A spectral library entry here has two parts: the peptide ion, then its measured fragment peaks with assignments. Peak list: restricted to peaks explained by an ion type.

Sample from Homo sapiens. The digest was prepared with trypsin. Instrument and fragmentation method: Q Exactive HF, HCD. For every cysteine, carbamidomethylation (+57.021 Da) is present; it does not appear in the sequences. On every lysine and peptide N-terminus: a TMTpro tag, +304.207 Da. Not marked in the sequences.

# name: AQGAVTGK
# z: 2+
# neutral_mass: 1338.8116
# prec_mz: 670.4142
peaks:
305.214 (int. 559) [tag ion], 348.257 (int. 260) [a1], 376.252 (int. 857) [b1], 451.321 (int. 600) [y1], 504.311 (int. 471) [b2], 508.342 (int. 598) [y2], 561.332 (int. 243) [b3], 604.376 (int. 195) [a4], 609.390 (int. 999) [y3], 632.370 (int. 676) [b4]
661.901 (int. 109) [p-17^2], 703.443 (int. 158) [a5], 708.458 (int. 422) [y4], 731.439 (int. 727) [b5], 779.495 (int. 102) [y5], 832.489 (int. 321) [b6], 836.518 (int. 445) [y6], 889.508 (int. 163) [b7], 947.555 (int. 147) [y7-17], 964.578 (int. 225) [y7]
Chance of being right: 0.99

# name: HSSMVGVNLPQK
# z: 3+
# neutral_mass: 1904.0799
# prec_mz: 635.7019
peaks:
104.053 (int. 46) [immonium M], 110.072 (int. 161) [immonium H], 157.097 (int. 58) [int. VG], 226.119 (int. 81) [int. PQ], 271.140 (int. 65) [int. GVN], 299.667 (int. 273) [b3-18^2], 305.215 (int. 86) [tag ion], 308.673 (int. 407) [b3^2], 330.206 (int. 64) [y3-17^2], 338.720 (int. 291) [y3^2]
365.188 (int. 208) [b4-18^2], 374.193 (int. 329) [b4^2], 414.279 (int. 48) [a1], 423.728 (int. 178) [b5^2], 442.274 (int. 142) [b1], 443.233 (int. 61) [b6-18^2], 451.321 (int. 499) [y1], 452.238 (int. 726) [b6^2], 501.772 (int. 107) [b7^2], 529.306 (int. 72) [b2]
558.794 (int. 97) [b8^2], 562.353 (int. 101) [y2-17], 579.380 (int. 242) [y2], 598.325 (int. 57) [b3-18], 616.339 (int. 163) [b3], 676.433 (int. 999) [y3], 719.384 (int. 72) [b11-17^2], 729.370 (int. 46) [b4-18], 747.380 (int. 243) [b4], 846.448 (int. 147) [b5]
903.470 (int. 186) [b6], 1002.539 (int. 63) [b7], 1116.587 (int. 61) [b8]
Chance of being right: 0.99